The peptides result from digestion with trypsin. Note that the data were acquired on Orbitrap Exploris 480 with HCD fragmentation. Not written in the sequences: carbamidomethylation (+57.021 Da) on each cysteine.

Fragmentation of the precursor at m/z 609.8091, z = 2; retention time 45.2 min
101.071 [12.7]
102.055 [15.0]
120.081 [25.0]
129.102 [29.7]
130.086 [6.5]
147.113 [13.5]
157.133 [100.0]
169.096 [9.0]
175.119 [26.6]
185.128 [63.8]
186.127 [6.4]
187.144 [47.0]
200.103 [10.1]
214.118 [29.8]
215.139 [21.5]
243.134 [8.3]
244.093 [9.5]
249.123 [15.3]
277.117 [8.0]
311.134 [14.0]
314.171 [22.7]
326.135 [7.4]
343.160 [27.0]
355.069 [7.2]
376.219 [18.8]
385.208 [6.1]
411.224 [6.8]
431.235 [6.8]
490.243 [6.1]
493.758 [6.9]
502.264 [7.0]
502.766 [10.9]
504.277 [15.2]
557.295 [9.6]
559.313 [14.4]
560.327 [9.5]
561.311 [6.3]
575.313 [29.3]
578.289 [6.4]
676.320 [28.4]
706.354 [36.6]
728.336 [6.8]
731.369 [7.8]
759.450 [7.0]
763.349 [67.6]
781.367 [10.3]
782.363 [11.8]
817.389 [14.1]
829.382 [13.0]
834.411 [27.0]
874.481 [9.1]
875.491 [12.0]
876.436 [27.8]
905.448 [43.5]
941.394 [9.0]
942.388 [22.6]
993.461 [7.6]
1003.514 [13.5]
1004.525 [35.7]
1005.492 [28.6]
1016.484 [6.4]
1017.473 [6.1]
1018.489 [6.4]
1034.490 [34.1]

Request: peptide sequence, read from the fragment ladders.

For the precursor at m/z 609.8091 in charge state 2+, the neutral mass is 1217.604 Da.

y series (read from the C-terminus; start 19.018, water plus a proton):
y1 147.113: +128.095 = K
y3 376.219: +229.106 = a gap that fits Q + T (order open)
y4 504.277: +128.058 = Q
y5 575.313: +71.036 = A
y6 706.354: +131.041 = M
y7 834.411: +128.057 = Q
y8 905.448: +71.037 = A
y9 1034.490: +129.042 = E
What remains between the final y ion and the whole peptide (MH+)? 184.12 = a gap that fits A + L/I (order open)

In the b series, reading runs from the N-terminus and begins at a proton (1.007):
b2 185.128: +184.121 = a gap that fits A + L/I (order open)
b3 314.171: +129.043 = E
b4 385.208: +71.037 = A

What the steps support is (184.121 Da)EAQMAQ(229.106 Da)K; they leave the rest open.

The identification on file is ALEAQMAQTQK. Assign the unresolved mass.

- AL: calculated 184.121, observed 184.121
- TQ: calculated 229.106, observed 229.106
Whole peptide: calculated 1217.607 Da, measured 1217.604.

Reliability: firm, 99%
Peak annotations: imm Q 101.071, imm E 102.055, y1-18 129.102, y1-17 130.086, y1 147.113, a2 157.133, b2 185.128, b3 314.171, y3 376.219, b4 385.208, y4 504.277, y5 575.313, y6 706.354, y7-17 817.389, y7 834.411, y8 905.448, y9-18 1016.484, y9-17 1017.473, y9 1034.490
Further peaks fit a co-eluting peptide: VNELSGGMQQR (2+), giving y1 175.119, b2 214.118, b3 343.160, y3 431.235, y6 676.320, y7 763.349, y8 876.436